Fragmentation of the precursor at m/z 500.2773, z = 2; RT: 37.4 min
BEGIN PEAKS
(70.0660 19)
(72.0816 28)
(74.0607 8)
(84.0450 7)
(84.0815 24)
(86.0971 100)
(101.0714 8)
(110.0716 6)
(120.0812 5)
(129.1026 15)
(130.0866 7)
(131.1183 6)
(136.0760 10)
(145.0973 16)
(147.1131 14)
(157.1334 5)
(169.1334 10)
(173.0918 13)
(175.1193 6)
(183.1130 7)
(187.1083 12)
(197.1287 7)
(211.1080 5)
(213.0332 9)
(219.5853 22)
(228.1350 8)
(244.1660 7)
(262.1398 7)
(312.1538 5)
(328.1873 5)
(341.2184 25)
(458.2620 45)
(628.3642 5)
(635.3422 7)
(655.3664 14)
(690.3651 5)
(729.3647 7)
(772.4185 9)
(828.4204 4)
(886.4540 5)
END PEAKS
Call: INGSGIPVDK
Match probability: 99%
Modifications: none
Calculated mass: 998.5397 Da
Mass error: +0.4 ppm
Share of listed intensity explained: 59%
Source protein: GH09241p (CT19169, Q961R9)
Protein's organism: Drosophila melanogaster
Measured neutral mass: 998.540 Da
Order taken from the database: G3-S4, G5-I6, P7-V8
Annotation:
BEGIN PEAKS
(70.0660 19) = Imm-P
(72.0816 28) = Imm-V
(74.0607 8) = none
(84.0450 7) = none
(84.0815 24) = Imm-K-17
(86.0971 100) = Imm-L/I
(101.0714 8) = none
(110.0716 6) = none
(120.0812 5) = none
(129.1026 15) = y(1)-18
(130.0866 7) = y(1)-17
(131.1183 6) = none
(136.0760 10) = none
(145.0973 16) = none
(147.1131 14) = y(1)
(157.1334 5) = none
(169.1334 10) = internal PV-28
(173.0918 13) = none
(175.1193 6) = none
(183.1130 7) = none
(187.1083 12) = none
(197.1287 7) = internal PV
(211.1080 5) = b(2)-17
(213.0332 9) = none
(219.5853 22) = none
(228.1350 8) = b(2)
(244.1660 7) = none
(262.1398 7) = y(2)
(312.1538 5) = internal PVD
(328.1873 5) = none
(341.2184 25) = none
(458.2620 45) = y(4)
(628.3642 5) = y(6)
(635.3422 7) = none
(655.3664 14) = none
(690.3651 5) = none
(729.3647 7) = none
(772.4185 9) = y(8)
(828.4204 4) = none
(886.4540 5) = y(9)
END PEAKS

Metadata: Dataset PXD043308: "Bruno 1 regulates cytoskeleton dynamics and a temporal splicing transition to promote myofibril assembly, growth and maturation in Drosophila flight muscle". The sample under study is from Drosophila melanogaster. The sample: material: flight muscle. Digestion: trypsin. Acquired on Q Exactive HF with HCD.